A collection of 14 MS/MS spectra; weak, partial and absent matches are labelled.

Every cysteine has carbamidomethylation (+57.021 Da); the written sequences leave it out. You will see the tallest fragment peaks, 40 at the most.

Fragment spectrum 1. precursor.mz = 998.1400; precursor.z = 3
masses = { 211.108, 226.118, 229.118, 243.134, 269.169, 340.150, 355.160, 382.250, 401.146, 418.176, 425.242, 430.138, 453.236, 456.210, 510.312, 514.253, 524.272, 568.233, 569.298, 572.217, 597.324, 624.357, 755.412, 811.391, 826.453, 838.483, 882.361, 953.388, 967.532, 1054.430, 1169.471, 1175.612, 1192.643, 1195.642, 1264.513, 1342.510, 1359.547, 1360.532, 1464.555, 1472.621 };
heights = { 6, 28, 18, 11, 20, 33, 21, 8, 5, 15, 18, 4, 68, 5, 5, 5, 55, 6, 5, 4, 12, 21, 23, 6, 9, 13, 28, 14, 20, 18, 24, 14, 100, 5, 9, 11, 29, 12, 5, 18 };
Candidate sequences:
- [Carbamyl]-IADIEVDGKQVELALWDTAGQEDYDR [60%]
Annotated peaks: 568.233 -> y4 | 882.361 -> y7 | 953.388 -> y8 | 1054.430 -> y9 | 1169.471 -> y10

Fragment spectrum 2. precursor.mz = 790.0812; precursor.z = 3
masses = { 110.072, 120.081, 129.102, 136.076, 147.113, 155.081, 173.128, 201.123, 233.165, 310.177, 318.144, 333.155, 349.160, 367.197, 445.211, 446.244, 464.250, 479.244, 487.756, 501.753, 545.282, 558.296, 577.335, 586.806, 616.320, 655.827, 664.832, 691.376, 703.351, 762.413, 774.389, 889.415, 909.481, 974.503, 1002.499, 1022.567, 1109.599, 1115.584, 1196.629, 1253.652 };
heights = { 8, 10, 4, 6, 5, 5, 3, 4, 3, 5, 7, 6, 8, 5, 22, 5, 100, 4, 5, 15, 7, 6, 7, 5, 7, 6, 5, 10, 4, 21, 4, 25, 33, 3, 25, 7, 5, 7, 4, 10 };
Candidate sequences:
- PNHPVASADLLGSSLFANIPGYK [99%]
Modified residues: none
Chemical formula: C108H166N28O32
Error: -0.2 ppm
Explained intensity: 95%
Organism: Homo sapiens
Annotated peaks: 147.113 -> y1 | 310.177 -> y2 | 367.197 -> y3 | 464.250 -> y4 | 577.335 -> y5 | 691.376 -> y6 | 762.413 -> y7 | 909.481 -> y8 | 1022.567 -> y9 | 1109.599 -> y10 | 1196.629 -> y11 | 1253.652 -> y12 | 349.160 -> b3 | 545.282 -> b5 | 616.320 -> b6 | 703.351 -> b7 | 774.389 -> b8 | 889.415 -> b9 | 445.211 -> b9²⁺ | 1002.499 -> b10 | 501.753 -> b10²⁺ | 1115.584 -> b11 | 558.296 -> b11²⁺ | 586.806 -> b12²⁺ | 129.102 -> y1-H2O | 664.832 -> b14-H2O²⁺ | 974.503 -> a10 | 155.081 -> PG internal | 173.128 -> SL-CO internal | 201.123 -> SL internal | 318.144 -> PGY internal | 333.155 -> FAN internal | 110.072 -> immonium H | 120.081 -> immonium F | 136.076 -> immonium Y

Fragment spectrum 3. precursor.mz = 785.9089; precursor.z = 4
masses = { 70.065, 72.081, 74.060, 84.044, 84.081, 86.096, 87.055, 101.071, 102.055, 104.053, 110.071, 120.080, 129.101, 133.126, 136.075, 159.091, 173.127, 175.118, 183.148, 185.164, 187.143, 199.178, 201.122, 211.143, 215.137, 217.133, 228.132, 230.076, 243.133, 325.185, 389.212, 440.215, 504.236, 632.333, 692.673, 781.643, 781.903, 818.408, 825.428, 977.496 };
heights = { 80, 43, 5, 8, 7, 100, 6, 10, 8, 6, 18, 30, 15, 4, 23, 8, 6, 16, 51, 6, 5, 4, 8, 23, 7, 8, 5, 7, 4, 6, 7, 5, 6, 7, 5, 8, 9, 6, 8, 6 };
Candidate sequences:
- PLNDNIATLLHQSSDKFVSELWKDVDR [90%]
Modified residues: none
Chemical formula: C139H218N38O45
Error: +4.0 ppm
Explained intensity: 85%
Organism: Homo sapiens
Annotated peaks: 175.118 -> y1 | 389.212 -> y3 | 504.236 -> y4 | 632.333 -> y5 | 818.408 -> y6 | 692.673 -> y17³⁺ | 825.428 -> y21³⁺ | 977.496 -> y25³⁺ | 211.143 -> b2 | 325.185 -> b3 | 440.215 -> b4 | 183.148 -> a2 | 781.643 -> precursor-NH3⁴⁺ | 187.143 -> TL-CO internal | 215.137 -> TL internal | 228.132 -> LN internal | 230.076 -> ND internal | 243.133 -> EL internal | 70.065 -> immonium P | 72.081 -> immonium V | 74.060 -> immonium T | 84.044 -> immonium E-H2O | 84.081 -> immonium K-NH3 | 86.096 -> immonium L/I | 87.055 -> immonium N | 101.071 -> immonium Q | 102.055 -> immonium E | 110.071 -> immonium H | 120.080 -> immonium F | 159.091 -> immonium W

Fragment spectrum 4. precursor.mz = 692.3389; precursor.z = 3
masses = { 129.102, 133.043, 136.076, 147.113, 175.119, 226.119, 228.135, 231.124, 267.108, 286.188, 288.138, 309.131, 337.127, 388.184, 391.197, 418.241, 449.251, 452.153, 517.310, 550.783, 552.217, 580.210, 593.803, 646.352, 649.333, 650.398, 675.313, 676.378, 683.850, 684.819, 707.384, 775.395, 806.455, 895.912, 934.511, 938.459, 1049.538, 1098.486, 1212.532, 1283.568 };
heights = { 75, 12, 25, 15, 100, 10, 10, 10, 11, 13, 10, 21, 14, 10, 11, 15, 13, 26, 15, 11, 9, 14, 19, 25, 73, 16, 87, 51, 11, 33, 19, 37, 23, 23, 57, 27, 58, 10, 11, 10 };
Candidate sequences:
- [Carbamyl]-IKHELQANCYEEVKDR [99%]
Modified residues: carbamylation on the N-terminus
Chemical formula: C87H139N27O30S
Error: +2.3 ppm
Explained intensity: 37%
Organism: Homo sapiens
Annotated peaks: 175.119 -> y1 | 418.241 -> y3 | 517.310 -> y4 | 646.352 -> y5 | 775.395 -> y6 | 938.459 -> y7 | 1098.486 -> y8 | 1212.532 -> y9 | 1283.568 -> y10 | 895.912 -> y14²⁺ | 129.102 -> a1 | 133.043 -> immonium C(cam) | 136.076 -> immonium Y

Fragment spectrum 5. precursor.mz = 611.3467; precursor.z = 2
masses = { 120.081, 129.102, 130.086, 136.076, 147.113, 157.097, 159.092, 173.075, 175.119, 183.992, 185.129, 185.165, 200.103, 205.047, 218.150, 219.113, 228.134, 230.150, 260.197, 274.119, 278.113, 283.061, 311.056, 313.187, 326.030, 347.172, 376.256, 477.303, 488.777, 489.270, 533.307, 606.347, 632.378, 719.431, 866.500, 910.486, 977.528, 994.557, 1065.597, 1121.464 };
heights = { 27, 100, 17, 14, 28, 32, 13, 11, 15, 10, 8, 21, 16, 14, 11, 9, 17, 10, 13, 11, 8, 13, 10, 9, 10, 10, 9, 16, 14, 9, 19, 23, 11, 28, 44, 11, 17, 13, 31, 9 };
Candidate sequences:
- [Carbamyl]-IAQFIETTKK [99%]
Modified residues: carbamylation on the N-terminus
Chemical formula: C55H92N14O17
Error: +1.9 ppm
Explained intensity: 65%
Organism: Homo sapiens
Annotated peaks: 147.113 -> y1 | 376.256 -> y3 | 477.303 -> y4 | 606.347 -> y5 | 719.431 -> y6 | 866.500 -> y7 | 994.557 -> y8 | 1065.597 -> y9 | 157.097 -> b1 | 228.134 -> b2 | 130.086 -> y1-NH3 | 977.528 -> y8-NH3 | 488.777 -> y8-H2O²⁺ | 489.270 -> y8-NH3²⁺ | 129.102 -> a1 | 200.103 -> AQ internal | 230.150 -> TK internal | 347.172 -> AQF internal | 120.081 -> immonium F

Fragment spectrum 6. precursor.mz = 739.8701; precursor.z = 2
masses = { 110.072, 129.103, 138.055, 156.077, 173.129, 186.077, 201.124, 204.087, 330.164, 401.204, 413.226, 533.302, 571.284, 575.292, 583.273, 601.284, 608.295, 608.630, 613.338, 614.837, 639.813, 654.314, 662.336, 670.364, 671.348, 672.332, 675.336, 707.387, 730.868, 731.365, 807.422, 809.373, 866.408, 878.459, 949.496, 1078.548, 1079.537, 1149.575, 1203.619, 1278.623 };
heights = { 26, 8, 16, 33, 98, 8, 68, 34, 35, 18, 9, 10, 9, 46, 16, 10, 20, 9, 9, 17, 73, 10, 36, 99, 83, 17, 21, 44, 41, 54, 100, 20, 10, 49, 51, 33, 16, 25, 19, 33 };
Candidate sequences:
- TVEAEAAHGTVTRH [99%]
Modified residues: none
Chemical formula: C61H99N21O22
Error: -1.2 ppm
Explained intensity: 75%
Organism: Homo sapiens
Annotated peaks: 156.077 -> y1 | 413.226 -> y3 | 613.338 -> y5 | 670.364 -> y6 | 807.422 -> y7 | 878.459 -> y8 | 949.496 -> y9 | 1078.548 -> y10 | 1149.575 -> y11 | 575.292 -> y11²⁺ | 1278.623 -> y12 | 639.813 -> y12²⁺ | 201.124 -> b2 | 330.164 -> b3 | 401.204 -> b4 | 601.284 -> b6 | 809.373 -> b8 | 866.408 -> b9 | 662.336 -> b13²⁺ | 583.273 -> b6-H2O | 654.314 -> b7-H2O | 173.129 -> a2 | 730.868 -> precursor-H2O²⁺ | 731.365 -> precursor-NH3²⁺ | 110.072 -> immonium H

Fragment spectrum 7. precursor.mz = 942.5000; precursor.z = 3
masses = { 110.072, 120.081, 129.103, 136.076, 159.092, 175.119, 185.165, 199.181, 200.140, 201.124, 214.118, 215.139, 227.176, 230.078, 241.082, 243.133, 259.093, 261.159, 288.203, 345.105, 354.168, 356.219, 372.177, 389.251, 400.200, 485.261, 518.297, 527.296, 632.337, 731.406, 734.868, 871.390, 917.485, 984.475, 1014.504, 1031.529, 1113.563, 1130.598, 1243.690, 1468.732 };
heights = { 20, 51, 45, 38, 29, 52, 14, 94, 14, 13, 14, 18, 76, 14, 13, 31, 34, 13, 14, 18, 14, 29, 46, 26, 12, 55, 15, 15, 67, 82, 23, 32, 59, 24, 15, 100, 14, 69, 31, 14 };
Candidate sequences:
- ILEEIGGGQKVNDDIIVNWVNETLR with an M+1 precursor [90%]
Modified residues: none
Chemical formula: C124H202N34O41
Explained intensity: 79%
Organism: Homo sapiens
Annotated peaks: 175.119 -> y1 | 288.203 -> y2 | 389.251 -> y3 | 518.297 -> y4 | 632.337 -> y5 | 731.406 -> y6 | 917.485 -> y7 | 1031.529 -> y8 | 1130.598 -> y9 | 1243.690 -> y10 | 227.176 -> b2 | 356.219 -> b3 | 485.261 -> b4 | 1468.732 -> b14 | 734.868 -> b14²⁺ | 1014.504 -> y8-NH3 | 1113.563 -> y9-NH3 | 199.181 -> a2 | 214.118 -> VN internal | 215.139 -> TL internal | 230.078 -> ND internal | 241.082 -> EE-H2O internal | 243.133 -> LE internal | 259.093 -> EE internal | 345.105 -> NDD internal | 354.168 -> LEE-H2O internal | 372.177 -> LEE internal | 400.200 -> VNW internal | 159.092 -> immonium W

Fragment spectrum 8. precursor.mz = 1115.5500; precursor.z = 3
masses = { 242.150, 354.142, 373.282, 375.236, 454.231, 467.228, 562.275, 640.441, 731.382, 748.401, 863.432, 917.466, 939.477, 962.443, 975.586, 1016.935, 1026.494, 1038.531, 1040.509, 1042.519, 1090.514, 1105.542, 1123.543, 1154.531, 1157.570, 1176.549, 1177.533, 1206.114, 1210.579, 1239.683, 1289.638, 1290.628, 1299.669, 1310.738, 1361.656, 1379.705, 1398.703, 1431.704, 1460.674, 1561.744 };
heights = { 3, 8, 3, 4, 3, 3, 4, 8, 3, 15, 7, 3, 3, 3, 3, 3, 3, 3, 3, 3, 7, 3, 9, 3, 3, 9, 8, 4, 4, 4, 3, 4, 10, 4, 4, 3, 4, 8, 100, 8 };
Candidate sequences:
- ERSVPHLQKVFDRYKSYSPYDMLESIR with an M+1 precursor [65%]
- ERSVPHLQ[Deamidated]KVFDRYKSYSPYDMLESIR [25%]
Either deamidation, or the instrument picked a heavier isotope.
Annotated peaks (top candidate): 375.236 -> y3 | 748.401 -> y6 | 863.432 -> y7 | 1026.494 -> y8 | 1123.543 -> y9 | 562.275 -> y9²⁺ | 1210.579 -> y10 | 1460.674 -> y12 | 731.382 -> y6-NH3 | 1105.542 -> y9-H2O | 1379.705 -> y22-NH3²⁺ | 1289.638 -> b21-H2O²⁺ | 242.150 -> LQ internal

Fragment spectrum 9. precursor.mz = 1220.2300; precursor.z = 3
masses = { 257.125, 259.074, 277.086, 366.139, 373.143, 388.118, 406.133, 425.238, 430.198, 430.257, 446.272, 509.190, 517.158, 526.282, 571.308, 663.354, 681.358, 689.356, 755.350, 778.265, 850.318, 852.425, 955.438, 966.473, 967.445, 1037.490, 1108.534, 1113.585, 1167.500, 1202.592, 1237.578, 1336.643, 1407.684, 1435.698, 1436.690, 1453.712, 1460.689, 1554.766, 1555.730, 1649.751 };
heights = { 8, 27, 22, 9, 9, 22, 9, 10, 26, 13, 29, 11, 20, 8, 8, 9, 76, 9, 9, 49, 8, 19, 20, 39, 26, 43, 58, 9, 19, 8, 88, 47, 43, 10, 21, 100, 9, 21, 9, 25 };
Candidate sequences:
- [Acetyl]-KGTNESLERQMREMEENFAVEAANYQDTIGR [90%]
Modified residues: acetylation on the N-terminus
Chemical formula: C151H240N46O56S2
Error: -2.9 ppm
Explained intensity: 43%
Organism: Homo sapiens
Annotated peaks: 446.272 -> y4 | 689.356 -> y6 | 852.425 -> y7 | 966.473 -> y8 | 1037.490 -> y9 | 1108.534 -> y10 | 1237.578 -> y11 | 1336.643 -> y12 | 1407.684 -> y13 | 1554.766 -> y14 | 955.438 -> y17-NH3²⁺ | 755.350 -> b7-NH3 | 257.125 -> AAN internal

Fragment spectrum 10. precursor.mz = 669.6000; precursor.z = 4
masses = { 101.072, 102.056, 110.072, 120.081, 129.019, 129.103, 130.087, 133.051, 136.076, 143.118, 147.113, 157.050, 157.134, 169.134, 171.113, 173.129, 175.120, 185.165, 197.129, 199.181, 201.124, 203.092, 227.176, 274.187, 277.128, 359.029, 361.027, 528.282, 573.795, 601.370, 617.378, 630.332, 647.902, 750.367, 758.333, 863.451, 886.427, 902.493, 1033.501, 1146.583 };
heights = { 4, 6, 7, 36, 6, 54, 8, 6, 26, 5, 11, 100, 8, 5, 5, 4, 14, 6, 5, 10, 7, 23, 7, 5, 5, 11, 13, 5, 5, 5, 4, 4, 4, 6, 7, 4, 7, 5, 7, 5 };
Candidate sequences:
- [Acetyl]-TPGQKYKETDLLILFKDDYFAK [90%]
Modified residues: acetylation on the N-terminus
Chemical formula: C126H191N27O37
Error: -6.9 ppm
Explained intensity: 41%
Organism: Homo sapiens
Annotated peaks: 147.113 -> y1 | 528.282 -> y4 | 758.333 -> y6 | 886.427 -> y7 | 1033.501 -> y8 | 1146.583 -> y9 | 573.795 -> y9²⁺ | 630.332 -> y10²⁺ | 129.103 -> y1-H2O | 130.087 -> y1-NH3 | 201.124 -> y2-NH3 | 101.072 -> immonium Q | 102.056 -> immonium E | 120.081 -> immonium F | 136.076 -> immonium Y

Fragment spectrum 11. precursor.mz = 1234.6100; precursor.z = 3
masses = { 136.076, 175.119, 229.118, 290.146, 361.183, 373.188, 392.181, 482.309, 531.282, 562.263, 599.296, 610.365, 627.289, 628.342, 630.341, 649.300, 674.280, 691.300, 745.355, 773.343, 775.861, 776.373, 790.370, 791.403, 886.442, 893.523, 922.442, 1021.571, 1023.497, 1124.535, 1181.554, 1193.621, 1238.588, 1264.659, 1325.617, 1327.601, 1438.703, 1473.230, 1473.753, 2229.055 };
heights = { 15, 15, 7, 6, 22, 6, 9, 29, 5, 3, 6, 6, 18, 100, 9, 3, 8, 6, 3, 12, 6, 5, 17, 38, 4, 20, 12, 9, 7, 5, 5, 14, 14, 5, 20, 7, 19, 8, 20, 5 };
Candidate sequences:
- NSIMKCDIDIRKDLYANNVLSGGTTMYPGIADR [90%]
Modified residues: only the fixed ones
Chemical formula: C157H257N45O52S3
Error: +1.9 ppm
Explained intensity: 56%
Annotated peaks: 175.119 -> y1 | 290.146 -> y2 | 361.183 -> y3 | 531.282 -> y5 | 628.342 -> y6 | 791.403 -> y7 | 922.442 -> y8 | 1023.497 -> y9 | 1124.535 -> y10 | 1181.554 -> y11 | 1238.588 -> y12 | 1325.617 -> y13 | 1438.703 -> y14 | 229.118 -> DI internal | 392.181 -> DLY internal | 136.076 -> immonium Y

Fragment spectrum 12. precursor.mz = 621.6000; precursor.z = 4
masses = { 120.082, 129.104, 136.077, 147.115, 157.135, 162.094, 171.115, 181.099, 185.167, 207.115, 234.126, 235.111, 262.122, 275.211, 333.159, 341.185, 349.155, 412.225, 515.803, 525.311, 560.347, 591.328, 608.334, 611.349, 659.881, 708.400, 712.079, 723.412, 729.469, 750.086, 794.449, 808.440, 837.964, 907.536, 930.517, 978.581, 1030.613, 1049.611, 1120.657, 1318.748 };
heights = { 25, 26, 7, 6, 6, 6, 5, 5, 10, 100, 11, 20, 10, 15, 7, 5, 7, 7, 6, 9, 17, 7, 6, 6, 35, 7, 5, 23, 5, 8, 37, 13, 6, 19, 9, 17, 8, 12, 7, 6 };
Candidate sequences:
- [Carbamyl]-GLNVLRIINEPTAAAIAYGLDKK [90%]
Modified residues: carbamylation on the N-terminus
Chemical formula: C111H187N31O33
Error: -8.0 ppm
Explained intensity: 71%
Annotated peaks: 147.115 -> y1 | 275.211 -> y2 | 560.347 -> y5 | 723.412 -> y6 | 794.449 -> y7 | 907.536 -> y8 | 978.581 -> y9 | 1049.611 -> y10 | 525.311 -> y10²⁺ | 1120.657 -> y11 | 611.349 -> y12²⁺ | 1318.748 -> y13 | 659.881 -> y13²⁺ | 837.964 -> y16²⁺ | 129.104 -> y1-H2O | 171.115 -> GL internal | 207.115 -> AY-CO internal | 235.111 -> AY internal | 341.185 -> PTAA internal | 412.225 -> PTAAA internal | 136.077 -> immonium Y

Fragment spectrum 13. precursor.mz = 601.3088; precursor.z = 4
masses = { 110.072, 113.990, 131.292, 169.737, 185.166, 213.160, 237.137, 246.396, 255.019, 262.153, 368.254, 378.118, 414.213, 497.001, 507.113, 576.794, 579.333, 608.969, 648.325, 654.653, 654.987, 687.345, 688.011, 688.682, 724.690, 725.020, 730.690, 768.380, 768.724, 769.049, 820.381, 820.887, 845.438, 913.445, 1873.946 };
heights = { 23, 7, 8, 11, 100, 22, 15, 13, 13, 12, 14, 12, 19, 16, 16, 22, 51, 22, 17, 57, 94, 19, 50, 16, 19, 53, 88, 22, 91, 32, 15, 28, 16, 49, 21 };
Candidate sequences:
- VIEVHGKHEERQDEHGFISR [90%]
Modified residues: none
Chemical formula: C103H160N34O33
Error: +7.2 ppm
Explained intensity: 56%
Organism: Homo sapiens
Annotated peaks: 262.153 -> y2 | 579.333 -> y5 | 845.438 -> y7 | 687.345 -> y11²⁺ | 820.381 -> y13²⁺ | 608.969 -> y15³⁺ | 654.653 -> y16³⁺ | 730.690 -> y18³⁺ | 768.380 -> y19³⁺ | 213.160 -> b2 | 414.213 -> y7-H2O²⁺ | 185.166 -> a2 | 237.137 -> VH internal | 110.072 -> immonium H | 654.987 -> y16³⁺ M+1 | 820.887 -> y13²⁺ M+1

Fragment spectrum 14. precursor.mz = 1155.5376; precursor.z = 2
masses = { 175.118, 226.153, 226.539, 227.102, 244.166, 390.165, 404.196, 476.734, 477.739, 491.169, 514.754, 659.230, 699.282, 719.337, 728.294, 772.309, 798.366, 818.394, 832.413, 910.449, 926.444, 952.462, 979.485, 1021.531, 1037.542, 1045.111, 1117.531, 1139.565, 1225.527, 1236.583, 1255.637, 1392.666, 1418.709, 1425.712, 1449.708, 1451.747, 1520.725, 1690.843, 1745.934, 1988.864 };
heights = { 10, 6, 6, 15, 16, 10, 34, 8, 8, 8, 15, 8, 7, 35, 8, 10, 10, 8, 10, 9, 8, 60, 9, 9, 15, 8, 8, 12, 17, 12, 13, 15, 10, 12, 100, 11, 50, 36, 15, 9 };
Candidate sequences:
- ALNCCGLAGGVEQFISDICPK with an M+1 precursor [70%]
- ALN[Deamidated]CCGLAGGVEQFISDICPK [20%]
Either deamidation, or the instrument picked a heavier isotope.
Organism: Homo sapiens
Annotated peaks (top candidate): 244.166 -> y2 | 404.196 -> y3 | 719.337 -> y6 | 832.413 -> y7 | 979.485 -> y8 | 1236.583 -> y10 | 1392.666 -> y12 | 1449.708 -> y13 | 1520.725 -> y14 | 1690.843 -> y16 | 226.153 -> y2-H2O | 659.230 -> b6-NH3 | 772.309 -> b7-NH3 | 491.169 -> CCGL internal

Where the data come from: organism=Homo sapiens. Dissociation method: HCD.